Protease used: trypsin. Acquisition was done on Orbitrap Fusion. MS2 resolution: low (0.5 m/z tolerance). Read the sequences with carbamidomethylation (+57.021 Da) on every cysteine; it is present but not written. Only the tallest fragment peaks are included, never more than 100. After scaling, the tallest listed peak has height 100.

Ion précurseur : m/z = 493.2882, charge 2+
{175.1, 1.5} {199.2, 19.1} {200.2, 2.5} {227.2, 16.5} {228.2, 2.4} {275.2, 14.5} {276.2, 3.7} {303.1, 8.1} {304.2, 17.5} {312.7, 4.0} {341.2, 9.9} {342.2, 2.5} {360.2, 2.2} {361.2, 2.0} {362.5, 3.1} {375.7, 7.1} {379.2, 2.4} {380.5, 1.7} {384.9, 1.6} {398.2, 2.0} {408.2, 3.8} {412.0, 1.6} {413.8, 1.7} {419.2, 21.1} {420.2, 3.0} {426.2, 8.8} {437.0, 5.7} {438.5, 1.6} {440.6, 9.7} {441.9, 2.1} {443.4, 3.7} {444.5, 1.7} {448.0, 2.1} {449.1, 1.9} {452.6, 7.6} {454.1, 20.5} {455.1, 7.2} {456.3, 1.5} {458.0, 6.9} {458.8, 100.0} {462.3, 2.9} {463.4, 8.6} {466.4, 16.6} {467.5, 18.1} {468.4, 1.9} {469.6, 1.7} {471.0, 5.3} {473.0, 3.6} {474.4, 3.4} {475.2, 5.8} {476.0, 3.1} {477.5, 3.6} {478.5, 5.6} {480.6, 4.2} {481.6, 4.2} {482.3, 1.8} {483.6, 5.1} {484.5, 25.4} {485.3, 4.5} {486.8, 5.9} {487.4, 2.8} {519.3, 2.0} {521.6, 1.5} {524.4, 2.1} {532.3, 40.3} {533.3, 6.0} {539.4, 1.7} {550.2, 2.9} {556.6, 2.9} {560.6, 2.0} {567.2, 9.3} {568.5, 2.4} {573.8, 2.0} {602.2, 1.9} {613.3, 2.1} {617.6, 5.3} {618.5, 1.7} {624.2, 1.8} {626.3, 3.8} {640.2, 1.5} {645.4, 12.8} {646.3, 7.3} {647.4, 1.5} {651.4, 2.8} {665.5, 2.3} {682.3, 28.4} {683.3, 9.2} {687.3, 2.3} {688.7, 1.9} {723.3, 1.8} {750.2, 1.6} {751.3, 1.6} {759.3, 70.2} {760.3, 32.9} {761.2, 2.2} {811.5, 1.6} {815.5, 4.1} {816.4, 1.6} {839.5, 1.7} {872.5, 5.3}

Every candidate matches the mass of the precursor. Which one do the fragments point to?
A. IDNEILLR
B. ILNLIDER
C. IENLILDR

Pick B, ILNLIDER.

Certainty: 99%
Identified fragments: a2 (199.2), b2 (227.2), y2 (304.2), b3 (341.2), y3 (419.2), y3 13C (420.2), a4 (426.2), precursor-H2O++ (484.5), y4 (532.3), y4 13C (533.3), b5 (567.2), y5 (645.4), b6 (682.3), b6 13C (683.3), y6 (759.3), y6 13C (760.3), y7 (872.5)